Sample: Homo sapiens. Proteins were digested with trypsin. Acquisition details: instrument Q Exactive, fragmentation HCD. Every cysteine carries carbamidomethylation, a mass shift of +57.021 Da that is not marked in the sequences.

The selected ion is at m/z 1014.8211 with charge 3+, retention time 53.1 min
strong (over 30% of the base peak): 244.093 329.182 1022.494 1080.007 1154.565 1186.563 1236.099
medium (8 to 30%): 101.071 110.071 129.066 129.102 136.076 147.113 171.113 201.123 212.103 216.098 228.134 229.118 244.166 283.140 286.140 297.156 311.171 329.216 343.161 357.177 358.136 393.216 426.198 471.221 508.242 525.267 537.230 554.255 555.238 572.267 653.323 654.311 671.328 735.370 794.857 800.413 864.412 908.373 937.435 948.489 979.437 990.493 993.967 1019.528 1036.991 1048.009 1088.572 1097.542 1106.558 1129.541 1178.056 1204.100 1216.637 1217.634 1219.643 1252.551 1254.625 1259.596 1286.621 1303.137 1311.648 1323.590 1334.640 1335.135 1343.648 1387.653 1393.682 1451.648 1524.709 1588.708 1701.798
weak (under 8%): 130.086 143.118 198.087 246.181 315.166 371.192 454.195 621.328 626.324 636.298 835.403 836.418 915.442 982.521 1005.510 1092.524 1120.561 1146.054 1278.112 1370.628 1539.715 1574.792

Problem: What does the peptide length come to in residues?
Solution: 28 residues.

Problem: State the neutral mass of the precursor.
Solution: The neutral mass is 3041.441 Da, from (m/z − 1.00728) × 3.

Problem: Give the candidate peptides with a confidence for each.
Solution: GADINTVNVDGLTALHQACIDENLDM(ox)VK [firm, 99%]

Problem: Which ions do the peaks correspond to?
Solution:
101.071	a2
110.071	imm. H
129.066	b2
129.102	y1-H2O
130.086	y1-NH3
143.118	int. GL-CO
147.113	y1
171.113	int. GL
201.123	int. TV
216.098	a3
228.134	int. IN
229.118	int. DI
244.093	b3
246.181	y2
286.140	int. DGL
297.156	int. NTV-H2O
315.166	int. NTV
329.182	a4
329.216	y3-CH4SO
343.161	int. DIN
357.177	b4
393.216	y3
454.195	b5-NH3
471.221	b5
508.242	y4
554.255	b6-H2O
555.238	b6-NH3
572.267	b6
621.328	y5
653.323	b7-H2O
654.311	b7-NH3
671.328	b7
735.370	y6
794.857	y13++
800.413	y7-CH4SO
864.412	y7
915.442	y8-CH4SO
937.435	y16++
979.437	y8
990.493	y18-CH4SO++
1022.494	y18++
1048.009	y19-CH4SO++
1080.007	y19++
1092.524	y9
1097.542	y20-CH4SO++
1129.541	y20++
1154.565	y21-CH4SO++
1178.056	y21-NH3++
1186.563	y21++
1204.100	y22-CH4SO++
1236.099	y22++
1252.551	y10
1254.625	y23-CH4SO++
1259.596	b24-NH3++
1278.112	y23-NH3++
1286.621	y23++
1311.648	y24-CH4SO++
1323.590	y11
1334.640	y24-H2O++
1335.135	y24-NH3++
1343.648	y24++
1387.653	y12-CH4SO
1451.648	y12
1524.709	y13-CH4SO
1574.792	b16-NH3
1588.708	y13
1701.798	y14

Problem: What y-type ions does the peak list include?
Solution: y1, y2, y3, y4, y5, y6, y7, y8, y9, y10, y11, y12, y13, y14, y16, y18, y19, y20, y21, y22, y23 and y24.

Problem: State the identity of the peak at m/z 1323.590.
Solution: m/z 1323.590 = y11; the last 11 residues (ACIDENLDMVK), charge 1+.

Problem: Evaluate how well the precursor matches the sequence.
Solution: m/z (calc) = 1014.8217; error = -0.6 ppm.